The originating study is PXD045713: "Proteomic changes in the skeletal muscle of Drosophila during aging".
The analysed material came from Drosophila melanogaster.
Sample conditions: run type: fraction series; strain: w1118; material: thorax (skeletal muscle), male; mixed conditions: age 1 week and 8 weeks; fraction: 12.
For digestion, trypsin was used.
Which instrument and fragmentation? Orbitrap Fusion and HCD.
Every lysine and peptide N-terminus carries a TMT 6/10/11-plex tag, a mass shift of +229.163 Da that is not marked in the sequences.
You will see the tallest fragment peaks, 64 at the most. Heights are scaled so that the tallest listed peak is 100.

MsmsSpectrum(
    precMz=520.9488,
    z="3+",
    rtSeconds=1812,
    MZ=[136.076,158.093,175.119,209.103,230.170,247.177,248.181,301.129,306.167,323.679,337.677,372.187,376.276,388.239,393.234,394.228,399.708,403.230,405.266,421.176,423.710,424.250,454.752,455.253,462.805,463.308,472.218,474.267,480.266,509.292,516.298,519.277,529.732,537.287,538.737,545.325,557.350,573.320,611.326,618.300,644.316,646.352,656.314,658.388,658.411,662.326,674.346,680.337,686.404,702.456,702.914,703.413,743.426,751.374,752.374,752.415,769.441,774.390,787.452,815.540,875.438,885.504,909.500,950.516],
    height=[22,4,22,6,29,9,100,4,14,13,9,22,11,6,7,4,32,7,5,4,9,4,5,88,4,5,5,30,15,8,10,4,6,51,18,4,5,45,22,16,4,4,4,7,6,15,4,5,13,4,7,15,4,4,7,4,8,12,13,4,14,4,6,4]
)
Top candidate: GTQGITYHAVER
Reliability: 99%
Modified residues: only the fixed ones
Elemental formula: C65[13C]4H110N19[15N]O21
Calculated monoisotopic mass: 1559.8259 Da
Precursor mass error: -0.8 ppm
Bonds covered: 9 of 11
Protein: Protein Obscurin (Obsc, A8DYP0)
Organism: Drosophila melanogaster
Precursor neutral mass: 1559.825 Da
Residues whose order the peaks leave open: G1-T2, V10-E11
Annotated peaks: immonium Y at 136.076; y_1-NH3 at 158.093; y_1 at 175.119; cleaved tag at 230.170; y_5 2+ at 306.167; b_2 at 388.239; y_3 at 403.230; y_4 at 474.267; b_3 at 516.298; a_4 at 545.325; b_4 at 573.320; y_5 at 611.326; a_5 at 658.411; b_5 at 686.404; b_6-H2O at 769.441; y_6 at 774.390; b_6 at 787.452; y_7 at 875.438; b_7 at 950.516